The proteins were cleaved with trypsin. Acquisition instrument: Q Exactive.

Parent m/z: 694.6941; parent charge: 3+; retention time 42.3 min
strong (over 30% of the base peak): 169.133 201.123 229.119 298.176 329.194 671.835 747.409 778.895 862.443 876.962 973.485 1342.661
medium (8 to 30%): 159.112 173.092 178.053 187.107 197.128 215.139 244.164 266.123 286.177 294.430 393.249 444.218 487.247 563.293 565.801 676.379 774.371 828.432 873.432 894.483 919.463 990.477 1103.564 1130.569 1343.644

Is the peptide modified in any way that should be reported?
The answer is no.

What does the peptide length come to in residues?
Length: 20 residues.

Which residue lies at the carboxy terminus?
Arginine (R).

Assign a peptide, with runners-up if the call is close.
1) DITPVTLPDGTVVSKDDGPR: 99%

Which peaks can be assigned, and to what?
671.835 (y13^2) | 201.123 (a2) | 298.176 (int(TPV)) | 229.119 (b2) | 778.895 (y15^2) | 329.194 (y3) | 1342.661 (y13) | 876.962 (y17^2) | 169.133 (int(PV-CO)) | 197.128 (int(PV)) | 159.112 (int(VS-CO)) | 774.371 (y7) | 444.218 (y4) | 873.432 (y8) | 1130.569 (y11) | 828.432 (y16^2) | 565.801 (y11^2) | 215.139 (int(IT)) | 187.107 (int(VS)) | 286.177 (int(VVS))

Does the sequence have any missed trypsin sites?
1, after K15.

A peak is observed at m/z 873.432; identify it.
The signal at m/z 873.432 corresponds to y8, namely the last 8 residues (VSKDDGPR), charge 1+.